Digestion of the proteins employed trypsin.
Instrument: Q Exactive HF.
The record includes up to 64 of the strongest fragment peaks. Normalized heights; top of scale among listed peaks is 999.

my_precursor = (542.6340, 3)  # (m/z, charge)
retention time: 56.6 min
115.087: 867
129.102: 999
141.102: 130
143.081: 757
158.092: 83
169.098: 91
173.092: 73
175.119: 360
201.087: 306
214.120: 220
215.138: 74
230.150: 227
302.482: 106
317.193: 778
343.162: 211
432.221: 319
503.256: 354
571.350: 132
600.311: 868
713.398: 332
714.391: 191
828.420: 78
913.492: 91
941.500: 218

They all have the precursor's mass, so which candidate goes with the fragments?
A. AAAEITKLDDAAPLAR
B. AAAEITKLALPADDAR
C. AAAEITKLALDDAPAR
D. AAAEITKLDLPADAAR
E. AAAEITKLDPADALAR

The answer is D. Looking at matched b and y ions, we get 8 for A, 6 for B, 6 for C, 12 for D and 8 for E.

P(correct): 0.99
Fragment assignments: 175.119 -> y1 +R, 317.193 -> y3 +AA, 432.221 -> y4 +D, 503.256 -> y5 +A, 600.311 -> y6 +P, 713.398 -> y7 +L, 828.420 -> y8 +D, 941.500 -> y9 +L, 143.081 -> b2 +AA, 214.120 -> b3 +A, 343.162 -> b4 +E, 913.492 -> b9, 158.092 -> y1-NH3, 115.087 -> a2, 141.102 -> internal PA-CO, 169.098 -> internal PA, 173.092 -> internal AE-CO, 201.087 -> internal AE, 215.138 -> internal IT, 230.150 -> internal TK